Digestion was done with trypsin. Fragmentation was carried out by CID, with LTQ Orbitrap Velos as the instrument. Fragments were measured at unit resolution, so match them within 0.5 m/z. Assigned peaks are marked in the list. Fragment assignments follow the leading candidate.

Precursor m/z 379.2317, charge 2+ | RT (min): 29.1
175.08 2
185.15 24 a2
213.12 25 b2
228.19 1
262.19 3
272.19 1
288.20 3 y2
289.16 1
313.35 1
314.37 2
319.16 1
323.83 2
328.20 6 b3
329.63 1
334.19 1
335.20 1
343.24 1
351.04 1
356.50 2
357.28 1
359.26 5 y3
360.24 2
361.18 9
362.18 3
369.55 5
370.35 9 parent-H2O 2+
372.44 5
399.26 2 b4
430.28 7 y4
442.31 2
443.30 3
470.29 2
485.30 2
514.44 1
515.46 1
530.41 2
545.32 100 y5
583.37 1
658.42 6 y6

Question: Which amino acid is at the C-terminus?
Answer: The residue is arginine (R).

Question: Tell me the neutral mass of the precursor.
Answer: Take the m/z, subtract 1.00728, multiply what remains by 2, and you get 756.449 Da.

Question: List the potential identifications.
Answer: VLDAALR (99%)

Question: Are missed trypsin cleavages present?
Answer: Zero missed sites.

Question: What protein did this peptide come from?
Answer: Uncharacterized protein (JK351_03310, A0A8T5CJG4), residues 54 to 60 (other genes whose proteins hold it: 1).

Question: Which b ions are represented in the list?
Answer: b2, b3 and b4.